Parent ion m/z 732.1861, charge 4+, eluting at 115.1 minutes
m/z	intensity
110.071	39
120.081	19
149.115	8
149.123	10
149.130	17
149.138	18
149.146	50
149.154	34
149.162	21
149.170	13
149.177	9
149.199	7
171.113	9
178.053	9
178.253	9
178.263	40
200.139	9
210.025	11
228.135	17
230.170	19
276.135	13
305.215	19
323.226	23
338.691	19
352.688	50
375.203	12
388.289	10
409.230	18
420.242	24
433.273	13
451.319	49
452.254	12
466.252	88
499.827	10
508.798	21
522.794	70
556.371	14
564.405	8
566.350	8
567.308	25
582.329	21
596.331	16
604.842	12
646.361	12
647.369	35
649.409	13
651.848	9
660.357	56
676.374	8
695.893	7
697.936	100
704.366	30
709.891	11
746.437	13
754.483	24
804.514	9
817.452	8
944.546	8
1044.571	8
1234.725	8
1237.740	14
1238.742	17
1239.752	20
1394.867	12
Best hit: (tmtpro)-DFHINLFQVLPWLK(tmtpro)DK(tmtpro)
Confidence: 99%
Modifications: a TMTpro tag on the N-terminus, a TMTpro tag on K14 and a TMTpro tag on K16 | Intensity explained: 60% | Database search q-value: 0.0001 | Precursor neutral mass: 2924.715 Da
Marked peaks:
451.32	y1
566.35	y2
499.83	y3²⁺
556.37	y4²⁺
649.41	y5²⁺
433.27	y5³⁺
1394.87	y6
697.94	y6²⁺
754.48	y7²⁺
420.24	b1
567.31	b2
704.37	b3
352.69	b3²⁺
817.45	b4
409.23	b4²⁺
466.25	b5²⁺
1044.57	b6
522.79	b6²⁺
596.33	b7²⁺
660.36	b8²⁺
709.89	b9²⁺
651.85	b8-NH3²⁺
676.37	a3
200.14	internal IN-CO
228.14	internal IN
276.14	internal FQ
375.20	internal NLF
944.55	internal PWLK(tmtpro)D
110.07	immonium H
120.08	immonium F
305.22	whole tag

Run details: Taxon: Mus musculus. Experimental condition: material: heart. Digestion: trypsin. Note that the data were acquired on Orbitrap Fusion Lumos with HCD fragmentation.